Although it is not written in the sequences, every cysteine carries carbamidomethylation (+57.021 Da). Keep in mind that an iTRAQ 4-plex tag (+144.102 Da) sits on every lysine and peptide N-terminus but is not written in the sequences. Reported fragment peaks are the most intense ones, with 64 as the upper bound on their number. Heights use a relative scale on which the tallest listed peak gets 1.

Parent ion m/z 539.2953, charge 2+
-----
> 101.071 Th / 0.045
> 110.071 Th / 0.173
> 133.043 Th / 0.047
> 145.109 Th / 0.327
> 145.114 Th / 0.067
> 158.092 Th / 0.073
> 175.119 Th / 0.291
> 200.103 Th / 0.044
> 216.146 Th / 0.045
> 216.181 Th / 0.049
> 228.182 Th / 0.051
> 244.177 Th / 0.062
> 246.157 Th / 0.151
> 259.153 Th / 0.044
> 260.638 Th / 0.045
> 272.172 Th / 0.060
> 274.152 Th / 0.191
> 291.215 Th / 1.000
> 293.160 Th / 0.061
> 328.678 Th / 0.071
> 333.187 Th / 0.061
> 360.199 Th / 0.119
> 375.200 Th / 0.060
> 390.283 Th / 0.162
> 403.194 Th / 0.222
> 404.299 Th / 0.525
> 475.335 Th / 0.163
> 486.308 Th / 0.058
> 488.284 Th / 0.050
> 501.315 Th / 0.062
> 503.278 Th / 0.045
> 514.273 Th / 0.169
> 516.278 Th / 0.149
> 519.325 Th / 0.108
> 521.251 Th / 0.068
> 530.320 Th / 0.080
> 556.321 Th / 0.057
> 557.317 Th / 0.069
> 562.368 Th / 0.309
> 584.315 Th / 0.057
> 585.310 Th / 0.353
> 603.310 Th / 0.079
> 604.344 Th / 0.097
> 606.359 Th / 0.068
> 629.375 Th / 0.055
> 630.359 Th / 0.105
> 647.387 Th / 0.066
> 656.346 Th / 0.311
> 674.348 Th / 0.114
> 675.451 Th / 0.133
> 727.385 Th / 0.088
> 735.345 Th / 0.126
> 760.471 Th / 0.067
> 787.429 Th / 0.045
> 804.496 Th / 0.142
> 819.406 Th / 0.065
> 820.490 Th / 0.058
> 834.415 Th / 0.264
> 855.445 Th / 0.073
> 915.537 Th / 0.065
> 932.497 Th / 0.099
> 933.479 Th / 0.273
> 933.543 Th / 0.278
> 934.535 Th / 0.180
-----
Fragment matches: 175.119 is y1 +R, 246.157 is y2 +A, 333.187 is y3 +S, 735.345 is y6 +CLE, 834.415 is y7 +V, 244.177 is b1 +V, 503.278 is b3 +VC, 158.092 is y1-NH3, 727.385 is b5-H2O, 216.181 is a1, 133.043 is imm(C(cam)), 145.109 is whole tag
Candidate: VVCLESAR
Confidence in the match: 80%

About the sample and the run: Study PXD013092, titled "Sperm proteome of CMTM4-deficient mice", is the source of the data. The biological source of the sample is Mus musculus. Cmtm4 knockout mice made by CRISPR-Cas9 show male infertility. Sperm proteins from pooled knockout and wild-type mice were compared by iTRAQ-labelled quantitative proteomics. Digestion enzyme: trypsin. Which instrument? Q Exactive.